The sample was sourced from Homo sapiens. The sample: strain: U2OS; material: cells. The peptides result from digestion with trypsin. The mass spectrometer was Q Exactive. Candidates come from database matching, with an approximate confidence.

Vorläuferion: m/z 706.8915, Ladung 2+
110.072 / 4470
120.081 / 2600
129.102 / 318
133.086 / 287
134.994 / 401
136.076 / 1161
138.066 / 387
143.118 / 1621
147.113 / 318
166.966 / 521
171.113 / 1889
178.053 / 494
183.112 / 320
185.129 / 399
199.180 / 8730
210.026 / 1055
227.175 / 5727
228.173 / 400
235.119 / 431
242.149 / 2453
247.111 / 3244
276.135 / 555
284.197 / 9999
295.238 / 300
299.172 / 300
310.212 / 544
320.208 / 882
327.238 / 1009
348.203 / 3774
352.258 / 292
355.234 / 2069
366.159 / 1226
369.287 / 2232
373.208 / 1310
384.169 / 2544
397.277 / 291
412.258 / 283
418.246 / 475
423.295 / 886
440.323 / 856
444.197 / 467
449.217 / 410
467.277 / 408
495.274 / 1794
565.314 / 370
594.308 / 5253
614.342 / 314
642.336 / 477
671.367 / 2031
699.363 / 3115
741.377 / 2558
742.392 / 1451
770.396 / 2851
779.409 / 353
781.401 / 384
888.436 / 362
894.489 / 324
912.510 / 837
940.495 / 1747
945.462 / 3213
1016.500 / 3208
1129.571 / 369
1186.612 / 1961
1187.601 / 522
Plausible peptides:
1. LLGLAGFFPLHPM (99%)
Modified residues: none; Molecular formula: C70H105N15O14S; Precursor mass error: -0.1 ppm; Bonds covered: 9 of 12; Neutral mass: 1411.768 Da; Residues whose order the peaks leave open: P9-L10, P12-M13
Assignments: 110.07 imm H | 120.08 imm F | 143.12 int LG-CO | 171.11 int LG | 185.13 int LA | 199.18 a2 | 227.18 b2 | 235.12 int HP | 242.15 int GLA | 247.11 y2 | 276.14 int AGF | 284.20 b3 | 299.17 int GLAG | 348.20 int PLH | 355.23 int LGLA | 366.16 y3-H2O | 369.29 a4 | 384.17 y3 | 397.28 b4 | 449.22 int GFFP | 495.27 int FPLH | 594.31 y5 | 741.38 y6 | 888.44 y7 | 945.46 y8 | 1016.50 y9 | 1129.57 y10 | 1186.61 y11